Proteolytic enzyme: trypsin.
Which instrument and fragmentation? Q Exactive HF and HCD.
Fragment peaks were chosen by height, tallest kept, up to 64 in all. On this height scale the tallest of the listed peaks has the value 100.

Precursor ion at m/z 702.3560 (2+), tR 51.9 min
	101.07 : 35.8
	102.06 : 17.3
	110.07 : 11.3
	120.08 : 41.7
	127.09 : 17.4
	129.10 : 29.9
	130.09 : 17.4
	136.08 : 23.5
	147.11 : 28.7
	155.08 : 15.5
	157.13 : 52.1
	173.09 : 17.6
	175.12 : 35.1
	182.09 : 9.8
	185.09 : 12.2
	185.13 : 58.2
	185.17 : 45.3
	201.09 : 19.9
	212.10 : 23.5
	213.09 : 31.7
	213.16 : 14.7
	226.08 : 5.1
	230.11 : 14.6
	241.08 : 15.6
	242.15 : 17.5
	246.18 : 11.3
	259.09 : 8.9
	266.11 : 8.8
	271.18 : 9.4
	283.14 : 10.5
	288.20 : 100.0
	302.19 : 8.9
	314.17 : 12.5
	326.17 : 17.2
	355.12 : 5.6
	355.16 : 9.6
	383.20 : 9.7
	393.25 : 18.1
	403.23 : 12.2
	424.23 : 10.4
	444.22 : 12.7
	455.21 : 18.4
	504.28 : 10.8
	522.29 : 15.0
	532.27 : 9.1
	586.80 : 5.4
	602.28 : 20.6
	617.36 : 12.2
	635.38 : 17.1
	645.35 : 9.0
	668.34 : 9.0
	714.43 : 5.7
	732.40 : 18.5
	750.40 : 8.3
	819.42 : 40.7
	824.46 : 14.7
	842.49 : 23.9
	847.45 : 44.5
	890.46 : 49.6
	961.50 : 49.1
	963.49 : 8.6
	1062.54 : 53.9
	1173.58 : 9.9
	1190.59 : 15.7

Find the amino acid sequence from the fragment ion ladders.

The 2+ precursor at m/z 702.3560 corresponds to a neutral mass of 1402.697 Da.

From the C-terminus, the y series, with water plus one proton (19.018) as its origin:
y1 147.11: +128.09 = K
y2 246.18: +99.07 = V
y3 393.25: +147.07 = F
y4 522.29: +129.04 = E
y5 635.38: +113.09 = L/I
y6 750.40: +115.02 = D
y7 847.45: +97.05 = P
y8 961.50: +114.05 = N
Last y -> MH+ (whole peptide): 442.20 = an unread stretch

b series (read from the N-terminus; start 1.007, a proton):
b2 185.13: +184.12 = possibly A + L/I
b3 314.17: +129.04 = E

Joining the ladders at b 314.17 and y 961.50: 129.04 = E

Sequence with mass gaps: (184.12 Da)EENPDLEFVK. Read L as L or I.

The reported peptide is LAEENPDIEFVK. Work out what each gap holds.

184.12 = LA (calculated 184.121)
Its calculated mass is 1402.698 Da, and the precursor gives 1402.697.

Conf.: very high, 99%
Peaks accounted for: {"147.11": "y1 +K", "246.18": "y2 +V", "393.25": "y3 +F", "522.29": "y4 +E", "635.38": "y5 +I", "750.40": "y6 +D", "847.45": "y7 +P", "424.23": "y7(2+)", "961.50": "y8 +N", "185.13": "b2 +LA", "314.17": "b3 +E", "129.10": "y1-H2O", "130.09": "y1-NH3", "504.28": "y4-H2O", "732.40": "y6-H2O", "157.13": "a2", "326.17": "internal PDI", "455.21": "internal PDIE", "602.28": "internal PDIEF", "102.06": "imm E", "120.08": "imm F"}
Further peaks fit a co-eluting peptide: VLQTAASSIEDLR, charge 2, m/z 701.88; its peaks: y1 175.12, b2 213.16, y2 288.20, y3 403.23, y4 532.27, y5 645.35, y7 819.42, y8 890.46, y10 1062.54